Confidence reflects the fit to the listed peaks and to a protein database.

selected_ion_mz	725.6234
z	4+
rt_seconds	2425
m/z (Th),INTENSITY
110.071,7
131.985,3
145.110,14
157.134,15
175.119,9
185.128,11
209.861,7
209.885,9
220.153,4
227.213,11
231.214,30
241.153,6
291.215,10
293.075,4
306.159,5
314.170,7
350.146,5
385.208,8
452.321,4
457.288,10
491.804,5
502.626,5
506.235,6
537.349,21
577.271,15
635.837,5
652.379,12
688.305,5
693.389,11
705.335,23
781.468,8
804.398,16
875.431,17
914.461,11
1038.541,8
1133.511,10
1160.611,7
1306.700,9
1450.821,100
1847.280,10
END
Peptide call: ALEAVAAAGAGAK[+144.1021]PVDQSDSAAVQAAEMR [90%]
Mods: an iTRAQ 4-plex tag on K13 | Formula: C118[13C]3H203N36[15N]O43S | Monoisotopic mass: 2898.4627 Da | Precursor mass error: +0.6 ppm | Matched intensity: 31% | Cleavages seen: 10 of 28 | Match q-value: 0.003 | Observed mass: 2898.464 Da | Residues whose order the peaks leave open: A1-L2, V5-A21, A26-E27
Peak labels: 145.110 is tag ion, 157.134 is a2, 175.119 is y1, 185.128 is b2, 306.159 is y2, 314.170 is b3, 385.208 is b4, 506.235 is y4, 577.271 is y5, 688.305 is y6-NH3, 705.335 is y6, 804.398 is y7, 875.431 is y8

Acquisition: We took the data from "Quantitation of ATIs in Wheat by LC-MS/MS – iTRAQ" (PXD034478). Organisms in this study: Triticum aestivum and Triticum turgidum subsp. durum. Flour extracted with 50% 1-propanol/Tris/DTT (total extractable protein), acetone precipitation, trypsin digestion, iTRAQ 4-plex labelling, high-pH RP fractionation into 12 fractions, nanoLC on PepMap C18 with Q Exactive HF DDA. Sample details: material: wholemeal flour (grain); extract: total extractable protein (50% 1-propanol, Tris-HCl, DTT), tryptic peptides; itraq mix: control cultivar (114, 116) and ATI-silenced line (115, 117). The peptides result from digestion with trypsin. Spectra were acquired on Q Exactive HF.